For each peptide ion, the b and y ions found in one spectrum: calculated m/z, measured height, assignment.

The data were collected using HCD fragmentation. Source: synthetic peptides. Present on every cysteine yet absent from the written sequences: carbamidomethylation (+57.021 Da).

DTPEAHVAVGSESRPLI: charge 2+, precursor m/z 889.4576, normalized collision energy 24
[632.854, 12] "y12++"
[651.273, 25] "b6"
[750.342, 38] "b7"
[781.420, 100] "y15++"
[821.379, 12] "b8"
[831.944, 62] "y16++"
[858.468, 50] "y8"
[920.447, 25] "b9"
[957.536, 12] "y9"
[1028.573, 50] "y10"
[1127.642, 25] "y11"

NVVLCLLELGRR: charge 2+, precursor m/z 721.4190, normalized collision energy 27
[175.119, 88] "y1"
[214.119, 100] "b2"
[313.187, 97] "b3"
[388.242, 10] "y3"
[426.271, 24] "b4"
[501.326, 91] "y4"
[508.787, 12] "y8++"
[565.329, 22] "y9++"
[586.302, 19] "b5"
[614.863, 53] "y10++"
[630.368, 17] "y5"
[664.398, 7] "y11++"
[699.386, 33] "b6"
[743.452, 12] "y6"
[812.470, 17] "b7"
[856.536, 14] "y7"
[941.512, 22] "b8"
[1016.567, 19] "y8"
[1054.597, 10] "b9"
[1129.651, 17] "y9"
[1228.719, 5] "y10"
[1267.719, 48] "b11"

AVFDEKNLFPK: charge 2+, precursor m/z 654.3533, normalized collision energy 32
[147.113, 12] "y1"
[171.113, 31] "b2"
[244.166, 100] "y2"
[318.181, 3] "b3"
[373.732, 1] "y6++"
[391.234, 13] "y3"
[433.208, 4] "b4"
[438.253, 6] "y7++"
[495.766, 11] "y8++"
[504.318, 5] "y4"
[562.251, 4] "b5"
[569.301, 51] "y9++"
[618.361, 10] "y5"
[618.835, 9] "y10++"
[690.346, 2] "b6"
[746.456, 12] "y6"
[804.389, 10] "b7"
[875.499, 15] "y7"
[917.473, 12] "b8"
[990.525, 28] "y8"
[1064.541, 12] "b9"
[1137.594, 35] "y9"

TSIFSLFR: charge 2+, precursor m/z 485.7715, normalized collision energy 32
[175.119, 10] "y1"
[189.087, 22] "b2"
[302.171, 3] "b3"
[322.187, 4] "y2"
[435.271, 5] "y3"
[522.303, 46] "y4"
[669.372, 100] "y5"
[782.456, 39] "y6"
[869.488, 10] "y7"

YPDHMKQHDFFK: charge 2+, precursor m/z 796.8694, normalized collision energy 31
[147.113, 17] "y1"
[261.123, 13] "b2"
[294.181, 39] "y2"
[376.150, 17] "b3"
[441.250, 48] "y3"
[513.209, 26] "b4"
[519.235, 9] "b8++"
[556.277, 26] "y4"
[576.748, 17] "b9++"
[609.298, 91] "y9++"
[644.250, 22] "b5"
[650.282, 52] "b10++"
[666.811, 35] "y10++"
[693.336, 26] "y5"
[715.338, 100] "y11++"
[723.817, 61] "b11++"
[772.345, 13] "b6"
[821.394, 17] "y6"
[900.403, 4] "b7"
[949.489, 39] "y7"
[1037.462, 9] "b8"
[1080.530, 35] "y8"
[1152.489, 30] "b9"
[1217.588, 26] "y9"
[1299.557, 13] "b10"
[1332.615, 22] "y10"
[1446.626, 4] "b11"

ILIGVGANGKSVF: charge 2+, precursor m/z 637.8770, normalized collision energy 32
[166.086, 19] "y1"
[227.175, 100] "b2"
[265.155, 3] "y2"
[340.259, 5] "b3"
[397.281, 11] "b4"
[439.740, 2] "y9++"
[468.251, 2] "y10++"
[480.282, 4] "y4"
[496.349, 3] "b5"
[524.793, 4] "y11++"
[537.303, 8] "y5"
[651.346, 8] "y6"
[722.383, 5] "y7"
[779.405, 30] "y8"
[878.473, 6] "y9"
[935.495, 29] "y10"
[1010.599, 5] "b11"
[1048.579, 15] "y11"
[1109.668, 2] "b12"
[1161.663, 2] "y12"

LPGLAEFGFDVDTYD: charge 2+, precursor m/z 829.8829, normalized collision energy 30
[134.045, 4] "y1"
[211.144, 4] "b2"
[268.166, 13] "b3"
[297.108, 90] "y2"
[381.250, 7] "b4"
[398.156, 6] "y3"
[452.287, 10] "b5"
[581.329, 34] "b6"
[728.398, 30] "b7"
[785.419, 20] "b8"
[932.488, 23] "b9"
[1047.515, 100] "b10"
[1146.583, 27] "b11"
[1261.610, 32] "b12"
[1362.658, 10] "b13"

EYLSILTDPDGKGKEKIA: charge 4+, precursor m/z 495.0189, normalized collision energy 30
[203.139, 6] "y2"
[293.113, 7] "b2"
[331.234, 2] "y3"
[348.201, 23] "y10+++"
[386.544, 1] "y11+++"
[406.197, 4] "b3"
[415.758, 11] "y8++"
[457.921, 3] "y13+++"
[460.277, 2] "y4"
[473.272, 7] "y9++"
[493.229, 5] "b4"
[521.798, 100] "y10++"
[562.321, 2] "y16+++"
[579.312, 27] "y11++"
[606.313, 5] "b5"
[629.836, 44] "y12++"
[645.393, 4] "y6"
[686.378, 30] "y13++"
[719.397, 2] "b6"
[742.920, 4] "y14++"
[773.488, 1] "y7"
[786.436, 4] "y15++"
[830.509, 5] "y8"
[945.536, 2] "y9"
[1042.589, 5] "y10"

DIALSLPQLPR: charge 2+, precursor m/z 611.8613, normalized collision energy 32
[175.119, 1] "y1"
[229.118, 51] "b2"
[272.172, 11] "y2"
[300.155, 59] "b3"
[305.687, 6] "y5++"
[362.229, 2] "y6++"
[385.256, 4] "y3"
[413.239, 6] "b4"
[500.271, 6] "b5"
[513.314, 2] "y4"
[610.367, 100] "y5"
[613.356, 1] "b6"
[723.451, 20] "y6"
[810.483, 80] "y7"
[923.567, 25] "y8"
[994.604, 27] "y9"